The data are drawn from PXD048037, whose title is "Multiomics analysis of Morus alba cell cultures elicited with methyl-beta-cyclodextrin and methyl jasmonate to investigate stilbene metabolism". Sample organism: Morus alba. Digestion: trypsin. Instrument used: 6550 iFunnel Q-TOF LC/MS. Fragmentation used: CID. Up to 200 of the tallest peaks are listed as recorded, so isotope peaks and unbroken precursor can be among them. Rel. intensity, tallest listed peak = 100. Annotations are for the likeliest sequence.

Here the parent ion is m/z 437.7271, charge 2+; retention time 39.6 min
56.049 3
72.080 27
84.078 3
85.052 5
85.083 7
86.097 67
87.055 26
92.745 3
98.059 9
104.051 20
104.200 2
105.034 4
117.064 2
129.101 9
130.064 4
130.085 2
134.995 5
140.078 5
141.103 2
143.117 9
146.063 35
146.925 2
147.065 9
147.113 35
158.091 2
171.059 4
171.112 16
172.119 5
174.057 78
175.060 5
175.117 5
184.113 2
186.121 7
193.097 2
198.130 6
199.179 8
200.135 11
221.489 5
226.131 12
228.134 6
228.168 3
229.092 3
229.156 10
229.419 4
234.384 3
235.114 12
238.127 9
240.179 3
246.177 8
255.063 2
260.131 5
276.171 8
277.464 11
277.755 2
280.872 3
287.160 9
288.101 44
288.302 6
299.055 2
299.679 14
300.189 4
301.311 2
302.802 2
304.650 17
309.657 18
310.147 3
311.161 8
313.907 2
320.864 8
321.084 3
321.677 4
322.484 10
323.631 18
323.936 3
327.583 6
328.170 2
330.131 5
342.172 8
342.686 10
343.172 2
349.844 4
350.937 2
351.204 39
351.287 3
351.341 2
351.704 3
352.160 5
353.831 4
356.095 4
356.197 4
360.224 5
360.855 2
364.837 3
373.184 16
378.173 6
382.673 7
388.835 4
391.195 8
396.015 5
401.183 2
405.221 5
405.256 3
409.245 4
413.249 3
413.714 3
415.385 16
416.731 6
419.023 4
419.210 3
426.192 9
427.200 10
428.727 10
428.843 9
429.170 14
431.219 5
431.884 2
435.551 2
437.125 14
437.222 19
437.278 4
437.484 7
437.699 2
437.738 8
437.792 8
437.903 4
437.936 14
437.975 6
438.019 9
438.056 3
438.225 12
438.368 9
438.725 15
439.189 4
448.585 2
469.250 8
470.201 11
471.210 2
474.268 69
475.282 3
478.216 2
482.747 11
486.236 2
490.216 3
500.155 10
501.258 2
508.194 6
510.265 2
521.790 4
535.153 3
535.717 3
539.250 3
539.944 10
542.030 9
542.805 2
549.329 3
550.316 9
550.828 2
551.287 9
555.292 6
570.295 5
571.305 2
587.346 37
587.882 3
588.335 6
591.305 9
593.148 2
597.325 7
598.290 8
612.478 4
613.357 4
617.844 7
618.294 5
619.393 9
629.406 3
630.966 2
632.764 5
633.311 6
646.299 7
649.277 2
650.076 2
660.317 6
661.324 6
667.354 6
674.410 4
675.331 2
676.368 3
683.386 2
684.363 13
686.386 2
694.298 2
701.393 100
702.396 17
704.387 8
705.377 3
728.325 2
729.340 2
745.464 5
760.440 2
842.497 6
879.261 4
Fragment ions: 72.08 imm(V), 86.10 imm(L/I), 87.06 imm(N), 104.05 imm(M), 129.10 y(1)-18, 130.09 y(1)-17, 146.06 a(1), 147.07 a(1) isotope, 147.11 y(1), 174.06 b(1), 175.06 b(1) isotope, 228.13 int NL, 228.17 y(2)-18, 229.09 int NN, 229.16 y(2)-17, 246.18 y(2), 288.10 b(2), 342.69 y(6)-17^2, 351.20 y(6)^2, 351.70 y(6)^2 isotope, 360.22 y(3), 373.18 a(3), 401.18 b(3), 428.73 p-18^2, 474.27 y(4), 587.35 y(5), 684.36 y(6)-17, 701.39 y(6), 702.40 y(6) isotope, 728.33 b(6)
Match: [+42.0106]-MNLNNVK
P(correct): 99%
Formula: C36H63N11O12S | Error: +2.1 ppm | Bonds covered: 6 of 6 | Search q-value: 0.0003 | Protein match: Prohibitin (L484_010535, W9R5K3) | Neutral mass: 873.440 Da | Residues the ladder does not order: none